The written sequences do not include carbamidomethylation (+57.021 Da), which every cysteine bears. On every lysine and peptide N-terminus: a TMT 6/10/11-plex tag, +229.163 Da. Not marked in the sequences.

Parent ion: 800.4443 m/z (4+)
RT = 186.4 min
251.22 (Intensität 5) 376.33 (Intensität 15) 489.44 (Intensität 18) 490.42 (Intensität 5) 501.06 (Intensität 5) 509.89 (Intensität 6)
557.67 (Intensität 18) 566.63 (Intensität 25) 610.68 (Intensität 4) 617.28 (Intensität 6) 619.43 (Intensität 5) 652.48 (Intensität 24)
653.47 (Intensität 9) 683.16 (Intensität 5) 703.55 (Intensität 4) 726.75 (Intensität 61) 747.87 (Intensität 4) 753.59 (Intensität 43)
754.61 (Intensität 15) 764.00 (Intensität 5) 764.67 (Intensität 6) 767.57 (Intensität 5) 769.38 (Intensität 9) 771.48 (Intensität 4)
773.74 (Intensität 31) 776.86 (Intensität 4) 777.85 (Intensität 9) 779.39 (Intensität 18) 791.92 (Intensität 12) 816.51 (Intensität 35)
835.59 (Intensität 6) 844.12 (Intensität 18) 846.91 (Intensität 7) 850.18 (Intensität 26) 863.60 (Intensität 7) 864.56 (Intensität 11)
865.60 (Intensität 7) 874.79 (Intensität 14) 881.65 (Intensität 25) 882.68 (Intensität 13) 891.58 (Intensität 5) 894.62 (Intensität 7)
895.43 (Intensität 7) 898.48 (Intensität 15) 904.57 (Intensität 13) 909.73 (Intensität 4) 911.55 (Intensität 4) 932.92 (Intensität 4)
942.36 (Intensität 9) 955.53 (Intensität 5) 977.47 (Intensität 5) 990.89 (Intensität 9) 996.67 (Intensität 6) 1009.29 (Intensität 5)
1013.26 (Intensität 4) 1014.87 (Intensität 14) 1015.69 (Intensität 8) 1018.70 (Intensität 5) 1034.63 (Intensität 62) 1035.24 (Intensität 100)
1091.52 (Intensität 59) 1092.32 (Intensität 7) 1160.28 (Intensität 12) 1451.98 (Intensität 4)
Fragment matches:
- 376.33: y1
- 489.44: y2
- 490.42: y2 iso1
- 509.89: y6^2+
- 566.63: y7^2+
- 652.48: y3 or b4
- 726.75: b9^2+
- 753.59: y4
- 754.61: y4 iso1
- 769.38: y15^3+
- 773.74: b16^3+
- 816.51: b17^3+
- 850.18: y17^3+ or b18^3+
- 863.60: y5-H2O
- 864.56: y5-NH3
- 874.79: y12^2+
- 881.65: y5
- 882.68: y5 iso1
- 894.62: b6
- 904.57: b19^3+
- 911.55: b12^2+
- 1018.70: y6
- 1034.63: b14^2+
- 1091.52: b15^2+
- 1451.98: b9
Ranked matches:
- TGYTLESLKPCLMDLHQTYLK [99%]
Modified residues: only the fixed ones
Molecular formula: C136[13C]12H239N30[15N]3O40S2
Bond coverage: 9 of 20
From protein: Cyclin-A2 (CCNA2, P20248)
Measured neutral mass: 3197.748 Da
Residues the ladder does not order: T1-E6, S7-K9, P10-L12, M13-D14, T18-Y19

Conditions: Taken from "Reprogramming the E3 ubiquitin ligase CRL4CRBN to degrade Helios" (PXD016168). Organism(s): Homo sapiens. Sample conditions: run type: fraction series; strain: Jurkat; material: cells; health: T-cell acute lymphoblastic leukemia cell line; time: 4 hours; tmt channels: vehicle (DMSO) x3, ALV1 1 µM, ALV2 1 µM; fraction: 17. Enzyme used for proteolysis: trypsin. Setup: Orbitrap Fusion Lumos, CID. Expect fragment mass errors of up to 0.5 m/z.